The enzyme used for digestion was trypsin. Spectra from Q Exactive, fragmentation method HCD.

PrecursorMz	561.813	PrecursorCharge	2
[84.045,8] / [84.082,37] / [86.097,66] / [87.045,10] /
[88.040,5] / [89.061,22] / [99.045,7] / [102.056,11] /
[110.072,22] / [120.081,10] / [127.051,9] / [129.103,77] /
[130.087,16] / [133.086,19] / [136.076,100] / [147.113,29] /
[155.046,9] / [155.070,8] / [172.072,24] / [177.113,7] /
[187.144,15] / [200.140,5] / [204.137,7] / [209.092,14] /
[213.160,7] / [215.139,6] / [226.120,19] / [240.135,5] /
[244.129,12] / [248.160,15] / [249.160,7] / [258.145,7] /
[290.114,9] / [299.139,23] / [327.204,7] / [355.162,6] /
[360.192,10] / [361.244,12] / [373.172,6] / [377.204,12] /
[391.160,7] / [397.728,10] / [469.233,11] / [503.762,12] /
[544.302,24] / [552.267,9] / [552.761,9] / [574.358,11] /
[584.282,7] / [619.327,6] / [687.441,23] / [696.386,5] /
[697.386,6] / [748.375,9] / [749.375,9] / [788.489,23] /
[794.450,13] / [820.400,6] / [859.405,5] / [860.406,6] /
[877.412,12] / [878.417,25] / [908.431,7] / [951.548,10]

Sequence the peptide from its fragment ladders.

The precursor at m/z 561.813, charge 2+, has a neutral mass of 1121.611 Da.

For the y series, read from the C-terminus and start from water plus a proton (19.018):
y1 147.113: +128.095 = K
y2 248.160: +101.047 = T
y3 361.244: +113.084 = L/I
y5 574.358: +213.114 = a gap that may be G + R, or N + V (this step gives no order)
y6 687.441: +113.083 = L/I
y7 788.489: +101.048 = T
y8 951.548: +163.059 = Y
Remainder from the last y ion to MH+: 171.07 = a gap that may be G + N (this step gives no order)

From these steps alone: [171.07]YTL[213.114]LTK. Mass does not tell L from I, so L stands for either.

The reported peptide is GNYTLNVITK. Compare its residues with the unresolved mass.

GN weighs 171.064, for the gap of 171.07.
NV weighs 213.111, for the gap of 213.114.
Whole peptide: calculated 1121.608 Da, measured 1121.611.

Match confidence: high, 99%
Assignments: 136.076 immonium Y | 129.103 y1-H2O | 86.097 immonium L/I | 84.082 immonium K-NH3 | 147.113 y1 | 172.072 b2 | 687.441 y6 | 788.489 y7 | 130.087 y1-NH3 | 248.160 y2 | 361.244 y3 | 574.358 y5 | 951.548 y8 | 155.046 b2-NH3 | 327.204 internal LNV